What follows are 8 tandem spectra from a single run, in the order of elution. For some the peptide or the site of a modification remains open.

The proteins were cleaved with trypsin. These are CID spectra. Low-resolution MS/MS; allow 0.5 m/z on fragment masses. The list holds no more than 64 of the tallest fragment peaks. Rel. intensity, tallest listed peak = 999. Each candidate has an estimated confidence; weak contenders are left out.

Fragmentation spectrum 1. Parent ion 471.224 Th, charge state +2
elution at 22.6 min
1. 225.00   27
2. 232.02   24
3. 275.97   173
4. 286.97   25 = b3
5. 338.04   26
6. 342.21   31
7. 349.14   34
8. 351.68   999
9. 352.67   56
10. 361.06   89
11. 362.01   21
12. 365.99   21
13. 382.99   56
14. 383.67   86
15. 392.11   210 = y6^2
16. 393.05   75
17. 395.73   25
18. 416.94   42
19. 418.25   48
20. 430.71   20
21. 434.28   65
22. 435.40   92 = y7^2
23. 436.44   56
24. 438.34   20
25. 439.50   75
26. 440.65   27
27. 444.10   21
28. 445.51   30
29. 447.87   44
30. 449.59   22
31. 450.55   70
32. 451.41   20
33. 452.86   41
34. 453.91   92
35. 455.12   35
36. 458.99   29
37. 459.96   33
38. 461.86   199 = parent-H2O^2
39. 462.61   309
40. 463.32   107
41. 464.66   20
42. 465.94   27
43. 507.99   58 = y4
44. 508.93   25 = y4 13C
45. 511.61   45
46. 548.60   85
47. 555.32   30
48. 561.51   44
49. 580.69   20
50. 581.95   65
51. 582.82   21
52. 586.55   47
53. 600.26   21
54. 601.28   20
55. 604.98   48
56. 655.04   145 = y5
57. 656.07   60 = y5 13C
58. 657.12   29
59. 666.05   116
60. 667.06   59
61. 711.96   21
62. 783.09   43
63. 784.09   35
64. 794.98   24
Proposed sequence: ASQFDM[Oxidation]VK, probability 75%
Measured neutral mass: 940.433 Da

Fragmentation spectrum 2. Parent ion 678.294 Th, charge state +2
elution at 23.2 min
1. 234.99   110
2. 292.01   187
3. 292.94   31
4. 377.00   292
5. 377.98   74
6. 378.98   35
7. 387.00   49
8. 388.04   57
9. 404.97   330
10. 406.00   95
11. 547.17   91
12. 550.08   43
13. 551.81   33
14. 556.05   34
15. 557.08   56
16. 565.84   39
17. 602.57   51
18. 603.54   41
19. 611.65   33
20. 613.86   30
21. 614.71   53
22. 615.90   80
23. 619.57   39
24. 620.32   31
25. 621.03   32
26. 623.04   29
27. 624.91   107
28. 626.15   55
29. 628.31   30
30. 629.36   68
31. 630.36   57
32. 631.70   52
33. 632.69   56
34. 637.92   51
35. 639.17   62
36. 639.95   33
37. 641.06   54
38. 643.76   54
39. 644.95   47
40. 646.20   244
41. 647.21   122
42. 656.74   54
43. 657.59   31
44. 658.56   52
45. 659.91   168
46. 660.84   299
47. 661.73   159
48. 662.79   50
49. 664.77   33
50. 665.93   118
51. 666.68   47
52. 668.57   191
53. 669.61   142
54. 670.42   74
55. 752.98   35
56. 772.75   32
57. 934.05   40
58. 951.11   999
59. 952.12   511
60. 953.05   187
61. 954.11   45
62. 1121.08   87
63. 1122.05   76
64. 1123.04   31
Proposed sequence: unassigned
Measured neutral mass: 1354.573 Da

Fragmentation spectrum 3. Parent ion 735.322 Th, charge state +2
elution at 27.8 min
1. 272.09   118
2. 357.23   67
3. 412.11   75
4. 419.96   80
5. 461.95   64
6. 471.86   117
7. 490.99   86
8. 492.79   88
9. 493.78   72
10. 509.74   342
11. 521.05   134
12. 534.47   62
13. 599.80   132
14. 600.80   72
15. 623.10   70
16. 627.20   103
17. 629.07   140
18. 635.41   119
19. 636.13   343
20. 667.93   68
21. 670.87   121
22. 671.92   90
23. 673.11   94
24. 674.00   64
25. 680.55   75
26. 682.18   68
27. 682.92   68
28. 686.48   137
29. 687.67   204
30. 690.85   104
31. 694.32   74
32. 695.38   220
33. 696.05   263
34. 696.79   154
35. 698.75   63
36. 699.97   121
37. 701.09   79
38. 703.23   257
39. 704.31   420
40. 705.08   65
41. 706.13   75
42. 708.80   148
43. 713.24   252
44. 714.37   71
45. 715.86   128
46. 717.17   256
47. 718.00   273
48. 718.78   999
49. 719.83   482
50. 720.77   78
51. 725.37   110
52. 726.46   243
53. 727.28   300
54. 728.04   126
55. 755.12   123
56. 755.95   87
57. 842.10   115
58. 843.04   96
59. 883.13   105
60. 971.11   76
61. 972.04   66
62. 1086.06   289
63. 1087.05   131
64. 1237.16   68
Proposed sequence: no reliable match
Measured neutral mass: 1468.629 Da

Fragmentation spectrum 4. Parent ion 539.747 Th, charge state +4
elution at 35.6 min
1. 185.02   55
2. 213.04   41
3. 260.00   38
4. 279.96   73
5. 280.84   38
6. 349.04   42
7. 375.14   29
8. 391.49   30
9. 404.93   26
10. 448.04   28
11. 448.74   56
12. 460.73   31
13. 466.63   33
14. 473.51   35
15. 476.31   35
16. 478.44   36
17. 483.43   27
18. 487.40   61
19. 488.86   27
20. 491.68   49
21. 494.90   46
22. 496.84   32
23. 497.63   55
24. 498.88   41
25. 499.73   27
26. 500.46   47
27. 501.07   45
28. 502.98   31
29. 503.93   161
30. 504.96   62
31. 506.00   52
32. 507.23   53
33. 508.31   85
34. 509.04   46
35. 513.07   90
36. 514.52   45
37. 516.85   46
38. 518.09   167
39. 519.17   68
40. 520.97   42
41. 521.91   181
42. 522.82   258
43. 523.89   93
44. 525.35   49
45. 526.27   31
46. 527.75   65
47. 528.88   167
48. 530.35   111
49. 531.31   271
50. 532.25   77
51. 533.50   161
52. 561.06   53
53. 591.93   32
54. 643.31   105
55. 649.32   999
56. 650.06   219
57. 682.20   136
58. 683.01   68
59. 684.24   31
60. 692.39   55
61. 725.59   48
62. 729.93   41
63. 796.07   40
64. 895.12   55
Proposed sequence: not identified
Measured neutral mass: 2154.959 Da

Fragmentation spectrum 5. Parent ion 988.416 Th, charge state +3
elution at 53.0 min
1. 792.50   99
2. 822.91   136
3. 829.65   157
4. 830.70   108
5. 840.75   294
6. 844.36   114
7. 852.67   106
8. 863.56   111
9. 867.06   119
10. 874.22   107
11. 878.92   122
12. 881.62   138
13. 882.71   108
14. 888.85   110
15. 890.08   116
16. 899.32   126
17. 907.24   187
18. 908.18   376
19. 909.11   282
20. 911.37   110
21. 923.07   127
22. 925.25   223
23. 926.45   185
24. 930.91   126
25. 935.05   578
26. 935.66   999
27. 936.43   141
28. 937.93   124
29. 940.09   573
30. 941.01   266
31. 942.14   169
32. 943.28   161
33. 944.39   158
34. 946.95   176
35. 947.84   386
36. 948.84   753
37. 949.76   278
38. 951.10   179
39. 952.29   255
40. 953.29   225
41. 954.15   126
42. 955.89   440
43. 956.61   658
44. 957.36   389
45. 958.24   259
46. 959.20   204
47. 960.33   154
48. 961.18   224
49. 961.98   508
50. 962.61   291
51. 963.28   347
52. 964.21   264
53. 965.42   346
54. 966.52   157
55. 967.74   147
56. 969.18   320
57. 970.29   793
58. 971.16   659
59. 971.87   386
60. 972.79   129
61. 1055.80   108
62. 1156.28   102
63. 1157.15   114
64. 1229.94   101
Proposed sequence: unknown
Measured neutral mass: 2962.226 Da

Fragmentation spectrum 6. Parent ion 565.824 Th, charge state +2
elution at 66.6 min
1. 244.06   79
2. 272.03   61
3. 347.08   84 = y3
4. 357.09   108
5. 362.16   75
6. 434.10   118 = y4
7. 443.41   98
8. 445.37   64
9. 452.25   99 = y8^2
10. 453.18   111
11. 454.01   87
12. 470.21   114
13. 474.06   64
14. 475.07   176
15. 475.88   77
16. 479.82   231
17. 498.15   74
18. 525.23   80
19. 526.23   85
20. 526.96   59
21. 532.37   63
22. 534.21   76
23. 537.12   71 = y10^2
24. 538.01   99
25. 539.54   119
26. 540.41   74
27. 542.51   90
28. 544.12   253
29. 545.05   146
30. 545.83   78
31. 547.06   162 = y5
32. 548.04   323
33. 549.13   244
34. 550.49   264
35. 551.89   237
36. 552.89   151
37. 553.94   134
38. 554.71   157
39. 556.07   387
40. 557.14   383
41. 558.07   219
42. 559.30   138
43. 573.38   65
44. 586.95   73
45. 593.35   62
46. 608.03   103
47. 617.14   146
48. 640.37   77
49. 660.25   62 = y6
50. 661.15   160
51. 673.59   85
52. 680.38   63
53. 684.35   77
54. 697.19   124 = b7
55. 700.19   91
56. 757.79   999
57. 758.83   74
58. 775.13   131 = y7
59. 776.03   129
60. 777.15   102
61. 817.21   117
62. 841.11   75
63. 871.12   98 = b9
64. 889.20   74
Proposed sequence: GGIQDLISSIK, probability 90%
Calculated monoisotopic mass: 1129.6343 Da
Bonds covered: 8 of 10
Measured neutral mass: 1129.633 Da

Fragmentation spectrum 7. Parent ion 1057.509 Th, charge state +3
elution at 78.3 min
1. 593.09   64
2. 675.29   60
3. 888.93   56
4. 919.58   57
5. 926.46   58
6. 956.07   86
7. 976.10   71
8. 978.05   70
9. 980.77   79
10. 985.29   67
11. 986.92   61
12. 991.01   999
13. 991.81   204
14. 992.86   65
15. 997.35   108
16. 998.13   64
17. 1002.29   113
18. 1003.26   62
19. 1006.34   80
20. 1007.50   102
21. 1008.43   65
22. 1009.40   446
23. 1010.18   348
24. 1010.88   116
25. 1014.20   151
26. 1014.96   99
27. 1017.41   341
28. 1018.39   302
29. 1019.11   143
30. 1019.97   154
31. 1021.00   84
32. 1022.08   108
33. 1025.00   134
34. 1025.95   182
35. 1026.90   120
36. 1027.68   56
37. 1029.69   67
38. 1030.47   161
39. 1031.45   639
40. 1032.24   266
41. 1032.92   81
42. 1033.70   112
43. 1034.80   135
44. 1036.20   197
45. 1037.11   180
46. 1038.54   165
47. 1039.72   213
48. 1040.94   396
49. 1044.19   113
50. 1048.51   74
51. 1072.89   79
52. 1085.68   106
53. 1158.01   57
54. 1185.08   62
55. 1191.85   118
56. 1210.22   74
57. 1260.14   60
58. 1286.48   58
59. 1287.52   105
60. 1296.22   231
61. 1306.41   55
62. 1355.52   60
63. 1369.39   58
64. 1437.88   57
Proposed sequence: unassigned
Measured neutral mass: 3169.505 Da

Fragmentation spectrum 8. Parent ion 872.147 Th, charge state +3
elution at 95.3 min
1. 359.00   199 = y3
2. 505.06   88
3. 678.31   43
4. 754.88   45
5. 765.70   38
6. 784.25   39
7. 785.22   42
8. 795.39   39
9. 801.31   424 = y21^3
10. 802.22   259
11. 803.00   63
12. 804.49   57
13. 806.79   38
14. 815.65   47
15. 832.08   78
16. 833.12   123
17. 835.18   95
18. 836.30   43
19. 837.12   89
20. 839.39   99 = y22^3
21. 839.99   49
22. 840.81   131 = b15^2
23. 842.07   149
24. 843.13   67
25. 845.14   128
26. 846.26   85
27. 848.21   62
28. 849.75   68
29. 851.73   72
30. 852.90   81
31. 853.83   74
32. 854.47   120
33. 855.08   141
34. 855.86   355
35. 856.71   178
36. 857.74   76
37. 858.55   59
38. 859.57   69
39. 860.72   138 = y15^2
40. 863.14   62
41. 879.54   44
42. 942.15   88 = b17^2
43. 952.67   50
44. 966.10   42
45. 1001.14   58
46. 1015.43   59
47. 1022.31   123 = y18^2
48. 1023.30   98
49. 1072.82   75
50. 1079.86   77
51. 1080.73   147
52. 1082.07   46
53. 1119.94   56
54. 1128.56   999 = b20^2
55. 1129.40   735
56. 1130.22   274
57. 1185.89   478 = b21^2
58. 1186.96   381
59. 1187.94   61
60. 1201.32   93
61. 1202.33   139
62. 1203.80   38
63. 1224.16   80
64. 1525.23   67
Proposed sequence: VIPDFPKPGIIFQDITTM[Oxidation]LLDPK, probability 50%
Measured neutral mass: 2613.419 Da